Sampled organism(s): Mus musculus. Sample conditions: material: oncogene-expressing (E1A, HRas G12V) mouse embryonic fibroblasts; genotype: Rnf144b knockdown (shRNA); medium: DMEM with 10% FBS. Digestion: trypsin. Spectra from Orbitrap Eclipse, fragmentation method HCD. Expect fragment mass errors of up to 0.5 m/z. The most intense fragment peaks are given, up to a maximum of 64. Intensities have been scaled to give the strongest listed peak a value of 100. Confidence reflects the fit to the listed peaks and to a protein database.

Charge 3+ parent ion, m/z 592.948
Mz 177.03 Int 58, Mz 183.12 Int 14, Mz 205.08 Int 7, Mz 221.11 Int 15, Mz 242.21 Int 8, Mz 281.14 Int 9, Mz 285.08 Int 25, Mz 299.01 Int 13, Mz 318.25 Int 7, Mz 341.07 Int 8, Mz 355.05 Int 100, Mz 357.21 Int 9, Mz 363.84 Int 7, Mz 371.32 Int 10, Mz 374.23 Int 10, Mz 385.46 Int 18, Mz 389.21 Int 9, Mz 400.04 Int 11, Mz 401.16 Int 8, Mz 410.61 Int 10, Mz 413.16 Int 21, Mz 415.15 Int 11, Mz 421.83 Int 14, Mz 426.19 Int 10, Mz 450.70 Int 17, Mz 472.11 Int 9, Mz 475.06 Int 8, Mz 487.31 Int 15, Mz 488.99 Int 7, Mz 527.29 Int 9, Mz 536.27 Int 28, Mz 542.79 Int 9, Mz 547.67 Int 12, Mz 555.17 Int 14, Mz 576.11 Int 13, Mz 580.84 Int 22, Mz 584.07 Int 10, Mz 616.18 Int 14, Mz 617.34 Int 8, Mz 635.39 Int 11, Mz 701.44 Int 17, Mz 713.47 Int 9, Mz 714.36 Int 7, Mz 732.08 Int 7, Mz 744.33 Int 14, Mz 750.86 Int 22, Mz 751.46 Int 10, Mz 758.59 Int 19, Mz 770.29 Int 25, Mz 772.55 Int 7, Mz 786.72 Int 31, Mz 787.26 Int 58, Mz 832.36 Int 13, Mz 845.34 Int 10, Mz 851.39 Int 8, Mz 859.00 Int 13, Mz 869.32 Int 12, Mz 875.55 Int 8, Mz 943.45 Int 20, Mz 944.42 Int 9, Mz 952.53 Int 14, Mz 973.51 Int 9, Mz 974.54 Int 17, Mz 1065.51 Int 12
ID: GFGFAHPGMMQELQAR
P(correct): 99%
Modified residues: none; Formula: C78H117N23O21S2; Theoretical neutral mass: 1775.8236 Da; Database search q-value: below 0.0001; Organism: Mus musculus; Order not shown by the fragments: G1-F2, F4-H6, P7-M9, Q14-R16
Peak annotations: y(3) 374.23; y(4) 487.31; y(5) 616.18; y(6) 744.33; y(7) 875.55; y(10)^2 580.84; y(13)^2 758.59; y(14)^2 787.26; b(2) 205.08; y(15)-H2O^2 851.39; a(2) 177.03